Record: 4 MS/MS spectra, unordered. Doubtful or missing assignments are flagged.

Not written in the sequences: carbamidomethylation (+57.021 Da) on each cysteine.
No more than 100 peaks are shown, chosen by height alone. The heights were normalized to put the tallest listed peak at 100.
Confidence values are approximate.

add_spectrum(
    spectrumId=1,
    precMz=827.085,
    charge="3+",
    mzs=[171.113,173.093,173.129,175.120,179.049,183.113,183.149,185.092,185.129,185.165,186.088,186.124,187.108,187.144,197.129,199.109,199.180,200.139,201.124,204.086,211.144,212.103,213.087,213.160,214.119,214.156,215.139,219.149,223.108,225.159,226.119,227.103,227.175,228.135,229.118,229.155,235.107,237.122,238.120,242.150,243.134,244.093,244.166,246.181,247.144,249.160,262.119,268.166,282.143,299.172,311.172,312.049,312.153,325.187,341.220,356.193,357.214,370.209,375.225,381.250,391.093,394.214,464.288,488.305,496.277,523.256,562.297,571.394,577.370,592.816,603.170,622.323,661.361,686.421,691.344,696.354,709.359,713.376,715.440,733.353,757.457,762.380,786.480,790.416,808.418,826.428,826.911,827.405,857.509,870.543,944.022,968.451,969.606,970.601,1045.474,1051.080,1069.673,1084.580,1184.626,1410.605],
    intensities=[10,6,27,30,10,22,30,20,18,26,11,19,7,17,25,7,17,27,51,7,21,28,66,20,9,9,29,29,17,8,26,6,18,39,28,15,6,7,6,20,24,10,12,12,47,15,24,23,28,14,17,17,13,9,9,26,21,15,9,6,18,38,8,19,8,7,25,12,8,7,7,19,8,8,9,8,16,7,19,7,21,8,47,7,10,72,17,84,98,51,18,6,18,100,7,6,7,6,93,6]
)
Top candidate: VFFVESVCDDPDVIAANILEVK [confident, 99%]
Molecular formula: C112H175N25O36S | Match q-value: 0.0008 | Order taken from the database: V1-F2, V4-E5, D9-D12, N17-I18, V21-K22
Matched peaks: 970.60 (y(9)) | 857.51 (y(8)) | 247.14 (b(2)) | 786.48 (y(7)) | 394.21 (b(3)) | 219.15 (a(2)) | 357.21 (y(3)-H2O) | 488.31 (y(4)) | 622.32 (b(5)) | 715.44 (y(6)) | 391.09 (internal-CDD) | 709.36 (b(6)) | 370.21 (internal-IAAN) | 229.16 (y(2)-NH3) | 299.17 (internal-ANI) | 246.18 (y(2)) | 808.42 (b(7)) | 341.22 (internal-NIL) | 375.23 (y(3)) | 691.34 (b(6)-H2O) | 496.28 (internal-PDVIA) | 790.42 (b(7)-H2O) | 1069.67 (y(10)) | 523.26 (internal-FFVE) | 1410.61 (b(12)) | 968.45 (b(8))

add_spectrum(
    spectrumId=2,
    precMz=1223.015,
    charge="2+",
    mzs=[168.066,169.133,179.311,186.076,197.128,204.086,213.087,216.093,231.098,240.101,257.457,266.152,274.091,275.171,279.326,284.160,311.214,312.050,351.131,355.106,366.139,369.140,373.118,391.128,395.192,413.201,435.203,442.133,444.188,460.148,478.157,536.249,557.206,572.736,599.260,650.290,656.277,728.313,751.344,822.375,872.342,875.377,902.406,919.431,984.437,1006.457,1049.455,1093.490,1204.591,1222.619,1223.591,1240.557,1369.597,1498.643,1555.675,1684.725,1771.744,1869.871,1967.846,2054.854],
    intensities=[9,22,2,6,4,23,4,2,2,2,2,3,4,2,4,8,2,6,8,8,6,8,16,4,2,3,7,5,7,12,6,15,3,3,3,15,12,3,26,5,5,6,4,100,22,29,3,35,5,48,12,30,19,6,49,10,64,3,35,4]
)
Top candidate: ETCSPVSEGEEFSSPATNTCGAK [confident, 99%]
Molecular formula: C98H153N27O42S2 | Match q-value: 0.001 | Protein: Solute carrier family 7 member 14 (Slc7a14, Q8BXR1) | Order taken from the database: E1-T2, P5-V6, G21-K23
Matched peaks: 919.43 (y(9)) | 1771.74 (y(17)) | 1555.68 (y(15)) | 1093.49 (y(11)) | 1967.85 (y(19)) | 1240.56 (y(12)) | 1006.46 (y(10)) | 751.34 (y(7)) | 984.44 (y(19)++) | 169.13 (internal-PV-CO) | 1369.60 (y(13)) | 373.12 (b(3)-H2O) | 536.25 (y(5)) | 650.29 (y(6)) | 656.28 (b(6)-H2O) | 460.15 (b(4)-H2O) | 1684.73 (y(16)) | 284.16 (internal-SPV) | 444.19 (internal-CSPV) | 435.20 (y(4)) | 1498.64 (y(14)) | 478.16 (b(4)) | 822.38 (y(8)) | 872.34 (b(8)-H2O) | 197.13 (internal-PV) | 391.13 (b(3)) | 213.09 (b(2)-H2O) | 902.41 (y(9)-NH3) | 557.21 (b(5)-H2O) | 413.20 (internal-PVSE) | 266.15 (internal-SPV-H2O) | 275.17 (y(3)) | 231.10 (b(2))

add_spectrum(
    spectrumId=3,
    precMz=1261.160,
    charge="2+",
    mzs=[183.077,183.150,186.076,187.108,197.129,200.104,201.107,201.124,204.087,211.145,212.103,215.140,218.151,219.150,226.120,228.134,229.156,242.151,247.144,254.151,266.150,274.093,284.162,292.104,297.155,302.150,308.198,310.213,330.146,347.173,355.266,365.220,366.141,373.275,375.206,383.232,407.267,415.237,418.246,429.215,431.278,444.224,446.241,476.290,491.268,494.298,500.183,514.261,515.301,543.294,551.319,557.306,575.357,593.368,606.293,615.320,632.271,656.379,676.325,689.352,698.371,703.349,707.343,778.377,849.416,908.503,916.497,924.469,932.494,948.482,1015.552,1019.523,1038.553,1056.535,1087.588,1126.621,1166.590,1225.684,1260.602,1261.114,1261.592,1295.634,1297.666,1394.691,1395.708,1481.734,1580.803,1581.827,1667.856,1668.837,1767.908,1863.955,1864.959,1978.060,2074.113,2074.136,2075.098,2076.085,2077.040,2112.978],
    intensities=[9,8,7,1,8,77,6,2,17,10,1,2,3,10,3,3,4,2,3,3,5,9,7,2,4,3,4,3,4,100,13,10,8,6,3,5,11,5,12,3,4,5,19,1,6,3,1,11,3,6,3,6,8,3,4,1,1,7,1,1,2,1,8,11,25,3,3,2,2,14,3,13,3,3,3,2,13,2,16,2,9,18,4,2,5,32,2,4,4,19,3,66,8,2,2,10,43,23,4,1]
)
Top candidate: unidentified

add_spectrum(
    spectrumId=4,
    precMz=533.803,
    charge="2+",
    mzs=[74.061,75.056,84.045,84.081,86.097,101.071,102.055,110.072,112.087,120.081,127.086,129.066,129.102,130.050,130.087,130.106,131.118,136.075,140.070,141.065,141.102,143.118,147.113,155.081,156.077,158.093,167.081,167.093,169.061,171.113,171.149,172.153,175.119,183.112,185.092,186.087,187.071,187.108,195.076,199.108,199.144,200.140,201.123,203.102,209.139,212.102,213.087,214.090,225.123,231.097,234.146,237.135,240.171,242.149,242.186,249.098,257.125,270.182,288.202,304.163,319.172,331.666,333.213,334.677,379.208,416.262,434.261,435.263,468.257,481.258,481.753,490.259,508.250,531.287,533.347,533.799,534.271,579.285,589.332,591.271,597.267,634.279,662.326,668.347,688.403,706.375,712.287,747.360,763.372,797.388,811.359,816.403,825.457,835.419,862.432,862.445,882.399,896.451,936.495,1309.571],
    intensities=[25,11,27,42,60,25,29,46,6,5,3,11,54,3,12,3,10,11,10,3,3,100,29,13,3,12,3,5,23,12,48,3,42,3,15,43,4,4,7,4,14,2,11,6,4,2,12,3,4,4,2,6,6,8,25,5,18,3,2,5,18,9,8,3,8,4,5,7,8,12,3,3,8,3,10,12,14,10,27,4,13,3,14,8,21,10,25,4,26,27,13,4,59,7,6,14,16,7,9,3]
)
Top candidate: IQHVVESVR [fairly confident, 90%]
Molecular formula: C46H79N15O14 | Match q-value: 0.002 | Protein: Golgb1 protein (Golgb1, B2RWW2) | Order taken from the database: I1-Q2, S7-V8
Matched peaks: 86.10 (L/I immonium) | 825.46 (y(7)) | 110.07 (H immonium) | 175.12 (y(1)) | 102.06 (E immonium) | 589.33 (y(5)) | 84.05 (E-H2O immonium) | 101.07 (Q immonium) | 688.40 (y(6)) | 158.09 (y(1)-NH3) | 706.38 (b(6)) | 936.50 (y(8)-NH3) | 379.21 (b(3)) | 242.15 (b(2)) | 468.26 (y(8)-H2O++) | 112.09 (R-NH3 immonium) | 225.12 (b(2)-NH3) | 490.26 (y(4))

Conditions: Sample organism: Mus musculus. The study asks how deficiency of insulin-degrading enzyme (IDE) affects protein homeostasis and the unfolded protein response in pancreatic beta cells. Islets from three IDE knockout and three wild-type non-obese diabetic (NOD) mice were compared by label-free proteomics, each sample injected three times. Digestion: trypsin. Measured on timsTOF. Note that fragments of known charge are reported as if singly charged.